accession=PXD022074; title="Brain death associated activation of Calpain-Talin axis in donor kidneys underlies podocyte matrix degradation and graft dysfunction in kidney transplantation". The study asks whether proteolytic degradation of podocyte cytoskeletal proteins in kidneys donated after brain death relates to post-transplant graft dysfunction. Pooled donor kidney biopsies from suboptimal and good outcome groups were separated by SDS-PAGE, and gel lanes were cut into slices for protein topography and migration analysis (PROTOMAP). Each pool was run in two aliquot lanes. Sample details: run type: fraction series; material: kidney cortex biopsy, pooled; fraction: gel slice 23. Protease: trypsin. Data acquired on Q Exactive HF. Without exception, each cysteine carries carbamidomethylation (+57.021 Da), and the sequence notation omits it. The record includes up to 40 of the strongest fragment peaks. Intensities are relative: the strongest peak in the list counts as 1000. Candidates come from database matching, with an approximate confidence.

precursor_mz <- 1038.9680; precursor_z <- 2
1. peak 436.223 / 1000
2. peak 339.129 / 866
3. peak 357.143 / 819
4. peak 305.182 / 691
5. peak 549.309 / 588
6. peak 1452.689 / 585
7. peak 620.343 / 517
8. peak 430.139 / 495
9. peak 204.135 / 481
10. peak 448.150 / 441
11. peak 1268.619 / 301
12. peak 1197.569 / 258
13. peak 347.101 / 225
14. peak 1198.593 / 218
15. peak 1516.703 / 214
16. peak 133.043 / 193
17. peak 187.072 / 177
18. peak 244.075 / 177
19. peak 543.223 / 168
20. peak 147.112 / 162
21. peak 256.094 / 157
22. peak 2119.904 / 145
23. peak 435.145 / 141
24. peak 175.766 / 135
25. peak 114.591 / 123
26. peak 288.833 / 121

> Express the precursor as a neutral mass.
Applying (m/z − 1.00728) × 2 yields 2075.921 Da.

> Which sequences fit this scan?
  ADCTITM[Oxidation]ADSDFLALMTGK, secure

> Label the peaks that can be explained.
133.043 Imm-C(cam); 147.112 y(1); 187.072 b(2); 204.135 y(2); 305.182 y(3); 347.101 b(3); 430.139 b(4)-H2O; 436.223 y(4); 448.150 b(4); 543.223 b(5)-H2O; 549.309 y(5); 620.343 y(6); 1268.619 y(12); 1516.703 y(14)

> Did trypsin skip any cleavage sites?
None.